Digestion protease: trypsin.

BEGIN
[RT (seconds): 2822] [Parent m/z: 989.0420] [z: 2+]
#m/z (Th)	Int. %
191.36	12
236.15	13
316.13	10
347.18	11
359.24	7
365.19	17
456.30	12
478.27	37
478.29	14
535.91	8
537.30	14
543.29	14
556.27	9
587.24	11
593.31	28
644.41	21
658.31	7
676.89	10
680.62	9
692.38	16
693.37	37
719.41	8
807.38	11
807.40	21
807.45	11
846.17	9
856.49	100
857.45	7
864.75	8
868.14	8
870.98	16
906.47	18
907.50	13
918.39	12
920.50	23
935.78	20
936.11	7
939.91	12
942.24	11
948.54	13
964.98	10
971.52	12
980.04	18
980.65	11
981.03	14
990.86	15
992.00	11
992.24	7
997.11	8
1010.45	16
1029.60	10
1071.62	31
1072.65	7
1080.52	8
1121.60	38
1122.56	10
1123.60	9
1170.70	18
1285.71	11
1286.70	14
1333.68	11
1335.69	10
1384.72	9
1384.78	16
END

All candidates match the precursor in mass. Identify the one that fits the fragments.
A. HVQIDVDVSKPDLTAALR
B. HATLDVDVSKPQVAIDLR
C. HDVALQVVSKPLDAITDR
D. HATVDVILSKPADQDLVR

The answer is A, HVQIDVDVSKPDLTAALR. Matching b and y ions: 17 for A, 1 for B, 1 for C and 1 for D.

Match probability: 99%
Peak assignments:
ion	m/z
b3-H2O+	347.18
y3+	359.24
b3+	365.19
b4+	478.27
b5+	593.31
y6+	644.41
b6+	692.38
b7+	807.40
y8+	856.49
y16++	870.98
b8+	906.47
y17++	920.50
prec-H2O++	980.04
y10+	1071.62
b10+	1121.60
y11+	1170.70
y12+	1285.71
b12+	1333.68
y13+	1384.78